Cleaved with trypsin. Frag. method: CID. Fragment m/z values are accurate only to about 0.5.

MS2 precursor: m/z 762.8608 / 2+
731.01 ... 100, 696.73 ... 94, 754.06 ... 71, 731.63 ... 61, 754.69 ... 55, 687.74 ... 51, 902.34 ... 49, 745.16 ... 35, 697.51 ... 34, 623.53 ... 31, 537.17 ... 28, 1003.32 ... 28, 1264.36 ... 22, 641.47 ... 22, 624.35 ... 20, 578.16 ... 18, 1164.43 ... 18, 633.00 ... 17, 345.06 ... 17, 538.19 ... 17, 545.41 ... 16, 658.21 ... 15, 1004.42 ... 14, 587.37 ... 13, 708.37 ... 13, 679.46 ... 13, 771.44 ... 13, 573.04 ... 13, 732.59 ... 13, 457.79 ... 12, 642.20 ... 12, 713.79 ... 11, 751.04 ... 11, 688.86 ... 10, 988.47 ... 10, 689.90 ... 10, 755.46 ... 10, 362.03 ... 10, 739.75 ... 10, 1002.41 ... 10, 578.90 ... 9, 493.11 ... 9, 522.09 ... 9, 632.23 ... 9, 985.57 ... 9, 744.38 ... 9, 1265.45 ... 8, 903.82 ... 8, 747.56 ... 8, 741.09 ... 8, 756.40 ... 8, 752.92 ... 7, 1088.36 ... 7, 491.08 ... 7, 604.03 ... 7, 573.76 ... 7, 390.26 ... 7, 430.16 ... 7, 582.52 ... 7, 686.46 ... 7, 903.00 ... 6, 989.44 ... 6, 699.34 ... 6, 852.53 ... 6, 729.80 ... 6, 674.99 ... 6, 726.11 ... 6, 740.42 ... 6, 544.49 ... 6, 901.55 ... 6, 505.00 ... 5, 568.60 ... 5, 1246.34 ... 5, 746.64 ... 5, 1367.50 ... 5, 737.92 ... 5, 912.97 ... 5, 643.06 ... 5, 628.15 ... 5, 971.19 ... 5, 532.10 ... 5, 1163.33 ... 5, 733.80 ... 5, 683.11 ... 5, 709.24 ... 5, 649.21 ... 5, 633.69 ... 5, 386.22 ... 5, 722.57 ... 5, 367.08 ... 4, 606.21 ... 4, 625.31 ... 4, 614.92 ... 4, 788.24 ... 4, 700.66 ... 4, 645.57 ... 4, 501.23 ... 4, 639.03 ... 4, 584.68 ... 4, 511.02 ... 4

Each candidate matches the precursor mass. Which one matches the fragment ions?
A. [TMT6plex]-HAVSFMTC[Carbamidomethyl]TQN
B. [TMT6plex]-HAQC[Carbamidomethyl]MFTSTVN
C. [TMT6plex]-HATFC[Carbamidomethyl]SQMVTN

Candidate A. How many b and y ions match? 18 for A, 4 for B and 4 for C.

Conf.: 0.99
Ions assigned: 345.06: y3-NH3, 362.03: y3, 367.08: b1, 505.00: y4-NH3, 522.09: y4, 537.17: b3, 696.73: b10 2+, 754.69: prec-NH3 2+, 771.44: b5, 902.34: b6, 971.19: y8-NH3, 988.47: y8, 989.44: y8 13C, 1003.32: b7, 1004.42: b7 13C, 1163.33: b8, 1264.36: b9, 1265.45: b9 13C